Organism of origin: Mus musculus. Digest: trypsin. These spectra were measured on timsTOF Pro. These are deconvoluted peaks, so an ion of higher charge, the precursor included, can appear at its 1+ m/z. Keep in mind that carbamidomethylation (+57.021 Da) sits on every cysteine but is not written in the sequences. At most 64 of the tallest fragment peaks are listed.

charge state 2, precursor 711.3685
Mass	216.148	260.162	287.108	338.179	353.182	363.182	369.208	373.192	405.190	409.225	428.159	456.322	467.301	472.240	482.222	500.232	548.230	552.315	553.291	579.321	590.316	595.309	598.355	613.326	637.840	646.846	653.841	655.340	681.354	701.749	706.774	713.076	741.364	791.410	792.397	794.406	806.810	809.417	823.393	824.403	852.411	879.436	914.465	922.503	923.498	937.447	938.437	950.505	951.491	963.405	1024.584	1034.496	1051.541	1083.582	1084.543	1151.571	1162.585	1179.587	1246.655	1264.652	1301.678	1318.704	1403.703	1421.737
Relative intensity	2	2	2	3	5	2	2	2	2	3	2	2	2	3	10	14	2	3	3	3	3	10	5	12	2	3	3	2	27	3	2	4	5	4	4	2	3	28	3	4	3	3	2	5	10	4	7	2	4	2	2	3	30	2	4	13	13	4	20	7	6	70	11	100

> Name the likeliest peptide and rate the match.
ELQELQEK[hydroxyisobutyryl]YR 90%

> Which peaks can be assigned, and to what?
338.179 y2, 353.182 b3-18, 472.240 a4, 482.222 b4-18, 500.232 b4, 552.315 y3, 595.309 b5-18, 613.326 b5, 637.840 y9-18(2+), 646.846 y9(2+), 681.354 y4, 741.364 b6, 791.410 y5-18, 792.397 y5-17, 809.417 y5, 852.411 b7-18, 922.503 y6, 1034.496 y7-17, 1051.541 y7, 1084.543 b8, 1162.585 y8-17, 1179.587 y8

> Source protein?
Envoplakin (Evpl, Q9D952), residues 1173 to 1182.

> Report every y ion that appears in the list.
y2, y3, y4, y5, y6, y7, y8 and y9.

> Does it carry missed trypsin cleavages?
No missed sites.

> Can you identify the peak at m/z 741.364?
The m/z 741.364 peak is b6, meaning the first 6 residues (ELQELQ), charge 1+.